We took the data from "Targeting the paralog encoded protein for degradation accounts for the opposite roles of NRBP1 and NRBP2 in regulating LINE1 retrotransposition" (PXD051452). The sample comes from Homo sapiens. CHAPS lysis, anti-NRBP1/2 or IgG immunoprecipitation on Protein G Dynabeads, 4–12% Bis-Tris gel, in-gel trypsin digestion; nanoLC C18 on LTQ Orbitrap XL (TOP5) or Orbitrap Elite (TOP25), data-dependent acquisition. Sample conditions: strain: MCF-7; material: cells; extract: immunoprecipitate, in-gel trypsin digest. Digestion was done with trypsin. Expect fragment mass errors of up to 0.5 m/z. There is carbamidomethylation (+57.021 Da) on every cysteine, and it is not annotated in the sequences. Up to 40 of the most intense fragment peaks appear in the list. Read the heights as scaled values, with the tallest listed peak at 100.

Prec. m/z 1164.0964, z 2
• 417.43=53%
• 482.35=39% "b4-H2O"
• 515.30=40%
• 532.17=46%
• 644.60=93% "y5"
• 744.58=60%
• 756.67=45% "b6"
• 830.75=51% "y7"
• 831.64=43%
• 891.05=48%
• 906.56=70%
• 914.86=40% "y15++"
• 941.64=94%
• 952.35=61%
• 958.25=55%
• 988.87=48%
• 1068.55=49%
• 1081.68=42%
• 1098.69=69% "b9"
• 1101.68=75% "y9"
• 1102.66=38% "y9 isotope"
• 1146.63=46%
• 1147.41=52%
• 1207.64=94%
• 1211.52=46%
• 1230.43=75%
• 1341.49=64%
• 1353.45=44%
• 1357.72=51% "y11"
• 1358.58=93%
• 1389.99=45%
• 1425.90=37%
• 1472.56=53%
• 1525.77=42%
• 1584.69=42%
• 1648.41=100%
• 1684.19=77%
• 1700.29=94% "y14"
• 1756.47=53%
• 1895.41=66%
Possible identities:
1. EQELQQTLQQE[Methyl]QSVLDQLR - strong
Chemical formula: C97H163N29O37
Precursor error: +0.8 ppm
Bonds covered: 8 of 18
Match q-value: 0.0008
From protein: Plectin (PLEC, Q15149)
Location: 2199-2217
Protein's organism: Homo sapiens